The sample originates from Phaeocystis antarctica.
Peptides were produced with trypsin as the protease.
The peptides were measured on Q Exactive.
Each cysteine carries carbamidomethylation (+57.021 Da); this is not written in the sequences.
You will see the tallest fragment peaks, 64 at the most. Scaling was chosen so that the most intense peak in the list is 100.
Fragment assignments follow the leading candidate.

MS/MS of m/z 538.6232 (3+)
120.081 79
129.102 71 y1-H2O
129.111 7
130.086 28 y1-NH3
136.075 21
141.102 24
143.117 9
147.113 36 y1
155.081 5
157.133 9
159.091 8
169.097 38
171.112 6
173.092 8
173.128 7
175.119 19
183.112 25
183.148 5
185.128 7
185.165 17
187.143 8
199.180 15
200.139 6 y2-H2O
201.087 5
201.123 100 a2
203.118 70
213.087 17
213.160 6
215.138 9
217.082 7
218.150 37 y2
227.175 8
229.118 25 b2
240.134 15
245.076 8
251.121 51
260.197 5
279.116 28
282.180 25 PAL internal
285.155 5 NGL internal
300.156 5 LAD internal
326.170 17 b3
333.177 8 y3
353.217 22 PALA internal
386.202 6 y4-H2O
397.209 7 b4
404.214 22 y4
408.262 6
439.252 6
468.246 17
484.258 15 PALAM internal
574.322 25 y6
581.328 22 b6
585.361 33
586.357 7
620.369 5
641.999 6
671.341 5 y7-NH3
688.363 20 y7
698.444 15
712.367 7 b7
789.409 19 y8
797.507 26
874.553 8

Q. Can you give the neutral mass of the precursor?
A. The m/z less the proton mass (1.00728), all multiplied by 3, is 1612.848 Da.

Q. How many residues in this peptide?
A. Number of residues: 16.

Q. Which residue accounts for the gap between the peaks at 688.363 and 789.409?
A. They sit 101.046 apart, and that matches threonine (T) (residue mass 101.048).

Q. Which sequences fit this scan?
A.
1. IDPALAMLTNGLADAK	0.99

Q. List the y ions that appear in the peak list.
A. y1, y2, y3, y4, y6, y7 and y8.

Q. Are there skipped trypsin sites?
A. None.

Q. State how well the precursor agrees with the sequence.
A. Theory gives m/z 538.6238; the error is then -1.0 ppm.

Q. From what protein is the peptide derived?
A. STI1 domain-containing protein (PANT1444_LOCUS3404, A0A7S0E4X2), residues 98 to 113.